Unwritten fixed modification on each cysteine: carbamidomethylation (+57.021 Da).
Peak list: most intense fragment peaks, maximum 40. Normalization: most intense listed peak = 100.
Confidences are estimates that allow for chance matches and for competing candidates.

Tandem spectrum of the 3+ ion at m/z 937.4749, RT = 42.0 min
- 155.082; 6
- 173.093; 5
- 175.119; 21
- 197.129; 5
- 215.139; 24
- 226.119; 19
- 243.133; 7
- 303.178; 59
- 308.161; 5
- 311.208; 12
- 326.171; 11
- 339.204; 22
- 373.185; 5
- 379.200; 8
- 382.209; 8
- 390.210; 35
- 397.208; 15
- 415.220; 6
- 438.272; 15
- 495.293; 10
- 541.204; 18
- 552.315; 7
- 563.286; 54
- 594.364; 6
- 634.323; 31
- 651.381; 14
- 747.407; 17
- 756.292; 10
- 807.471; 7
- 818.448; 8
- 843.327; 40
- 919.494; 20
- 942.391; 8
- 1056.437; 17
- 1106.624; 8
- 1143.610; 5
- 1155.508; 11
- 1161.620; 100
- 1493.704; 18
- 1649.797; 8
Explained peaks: 339.204 [int. PGIA] | 379.200 [y3] | 415.220 [int. EITA] | 563.286 [y5] | 634.323 [y6] | 747.407 [y7] | 818.448 [y8] | 919.494 [y9] | 1143.610 [y11-H2O] | 1161.620 [y11]
Potential peptides:
  [+42.0106]-GGTTMYPGIADRMQKEITALAPSTMK - fairly high, 90%
Modified residues: acetylation on the N-terminus
Precursor error: +7.7 ppm
Matched intensity: 39%
Order not fixed by the main ion series: G1-K15, E16-I17, P22-S23, T24-K26

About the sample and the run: This one is from Homo sapiens. Sample conditions: material: liver tissue; method: LC-MS/MS, Q Exactive HF. Fragmentation was carried out by HCD.